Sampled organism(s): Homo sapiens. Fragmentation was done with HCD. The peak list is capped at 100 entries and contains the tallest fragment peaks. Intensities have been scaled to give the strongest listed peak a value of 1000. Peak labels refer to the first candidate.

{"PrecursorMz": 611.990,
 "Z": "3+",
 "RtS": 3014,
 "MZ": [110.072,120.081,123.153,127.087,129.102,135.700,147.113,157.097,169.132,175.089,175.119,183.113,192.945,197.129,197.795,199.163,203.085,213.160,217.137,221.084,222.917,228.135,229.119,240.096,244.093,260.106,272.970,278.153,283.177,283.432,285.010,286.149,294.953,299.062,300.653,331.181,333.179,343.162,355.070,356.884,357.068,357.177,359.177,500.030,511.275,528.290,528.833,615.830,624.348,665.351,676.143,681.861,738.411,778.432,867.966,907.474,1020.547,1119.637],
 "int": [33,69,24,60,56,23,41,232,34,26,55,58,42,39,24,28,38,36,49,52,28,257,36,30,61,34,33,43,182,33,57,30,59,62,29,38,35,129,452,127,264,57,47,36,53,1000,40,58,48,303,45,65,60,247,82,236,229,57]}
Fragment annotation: 175.119 y1 +R, 528.290 y5, 665.351 y6 +H, 333.179 y6++, 778.432 y7 +L, 907.474 y8 +E, 1020.547 y9 +L, 1119.637 y10 +V, 624.348 y11++ +Q, 681.861 y12++ +D, 738.411 y13++ +I, 867.966 y16++ +GAM, 157.097 b2 +VG, 228.135 b3 +A, 359.177 b4 +M, 286.149 y2-NH3, 615.830 y11-NH3++, 129.102 a2, 331.181 a4, 175.089 internal-AM-CO, 203.085 internal-AM, 213.160 internal-VL, 229.119 internal-ID, 244.093 internal-DQ, 260.106 internal-GAM, 343.162 internal-DQV, 357.177 internal-IDQ, 110.072 H immonium
Leading candidate: VGAMIDQVLELHPGAQR
Assignment confidence: very likely, 90%
Also possible: none
PTMs: none; Molecular formula: C79H132N24O24S; Bonds covered: 13 of 16; Taxon: Homo sapiens; Neutral mass: 1832.948 Da